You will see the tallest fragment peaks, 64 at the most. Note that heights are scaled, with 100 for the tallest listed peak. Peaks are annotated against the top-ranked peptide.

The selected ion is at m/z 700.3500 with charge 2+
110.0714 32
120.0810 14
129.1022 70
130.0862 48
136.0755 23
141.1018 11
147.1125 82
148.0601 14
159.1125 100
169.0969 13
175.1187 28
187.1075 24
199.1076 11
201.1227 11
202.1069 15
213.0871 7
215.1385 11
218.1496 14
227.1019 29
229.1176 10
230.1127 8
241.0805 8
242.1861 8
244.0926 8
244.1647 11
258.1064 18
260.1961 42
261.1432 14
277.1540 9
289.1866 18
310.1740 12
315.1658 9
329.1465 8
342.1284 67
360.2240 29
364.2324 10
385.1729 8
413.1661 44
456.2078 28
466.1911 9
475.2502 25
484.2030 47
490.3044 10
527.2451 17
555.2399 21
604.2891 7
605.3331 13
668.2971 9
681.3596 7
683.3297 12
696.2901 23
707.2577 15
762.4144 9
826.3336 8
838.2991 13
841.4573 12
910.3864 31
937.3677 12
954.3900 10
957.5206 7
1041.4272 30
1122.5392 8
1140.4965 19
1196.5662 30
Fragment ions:
- 147.1125: y1 +K
- 260.1961: y2 +L
- 490.3044: y4 +MV
- 605.3331: y5 +D
- 841.4573: y7 +HV
- 187.1075: b2 +SV
- 315.1658: b3 +Q
- 696.2901: b6 +EDH
- 910.3864: b8 +VD
- 1041.4272: b9 +M
- 1140.4965: b10 +V
- 129.1022: y1-H2O
- 130.0862: y1-NH3
- 242.1861: y2-H2O
- 1196.5662: y10-NH3
- 169.0969: b2-H2O
- 159.1125: a2
- 668.2971: a6
- 110.0714: Imm-H
Candidate sequences:
#1 SVQEDHVDMVLK (prob. 99%)
Modified residues: none
Share of listed intensity explained: 45%
Backbone bonds with an ion: 9 of 11
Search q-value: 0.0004
Termini: one end was not made by the enzyme

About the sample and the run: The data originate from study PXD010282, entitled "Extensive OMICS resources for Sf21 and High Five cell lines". Organisms in this study: Spodoptera frugiperda and Trichoplusia ni. Sample details: strain: Sf21; material: cells; extract: tryptic peptides, high pH reversed-phase prefractionated; method: MaxQuant Andromeda peak list, HCD FTMS. Proteins were digested with trypsin. Fragment m/z values are singly charged equivalents where a charge could be assigned, and as recorded otherwise.